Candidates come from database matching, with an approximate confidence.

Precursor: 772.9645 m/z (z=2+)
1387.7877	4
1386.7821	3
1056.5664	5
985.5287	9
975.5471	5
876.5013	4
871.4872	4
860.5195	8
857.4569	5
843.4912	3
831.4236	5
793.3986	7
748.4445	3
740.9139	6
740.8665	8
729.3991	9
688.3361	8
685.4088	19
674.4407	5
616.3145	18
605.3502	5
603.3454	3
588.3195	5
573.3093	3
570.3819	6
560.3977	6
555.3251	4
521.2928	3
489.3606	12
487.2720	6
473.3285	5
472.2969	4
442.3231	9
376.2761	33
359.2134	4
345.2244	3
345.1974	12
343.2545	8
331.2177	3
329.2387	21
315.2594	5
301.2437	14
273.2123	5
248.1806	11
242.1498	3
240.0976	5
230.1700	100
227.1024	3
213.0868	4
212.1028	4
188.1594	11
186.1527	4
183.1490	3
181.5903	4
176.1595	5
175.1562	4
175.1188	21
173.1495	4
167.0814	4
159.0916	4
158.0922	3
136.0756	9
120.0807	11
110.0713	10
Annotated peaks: 230.1700 tag ion | 376.2761 y1 | 329.2387 b1 | 685.4088 b4 | 301.2437 a1 | 489.3606 y2 | 985.5287 b6 | 442.3231 b2 | 860.5195 y5 | 560.3977 y3 | 570.3819 b3 | 674.4407 y4 | 1056.5664 b7 | 975.5471 y6 | 159.0916 imm. W | 871.4872 b5 | 843.4912 y5-NH3
Call: (+229.16)-VLQDWNALK(+229.16) (confidence 99%)
Elemental formula: C66[13C]8H119N15[15N]2O18
Theoretical neutral mass: 1543.9128 Da
Explained intensity: 48%
Cleavages seen: 8 of 8

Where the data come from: Sample organism: Sus scrofa domesticus. Conditions of this sample: material: lung tissue; tmt mix: control and hydrogen sulfide inhalation lung samples; fraction: fraction 4. Digestion of the proteins employed trypsin. Instrument: Orbitrap Fusion Lumos, HCD.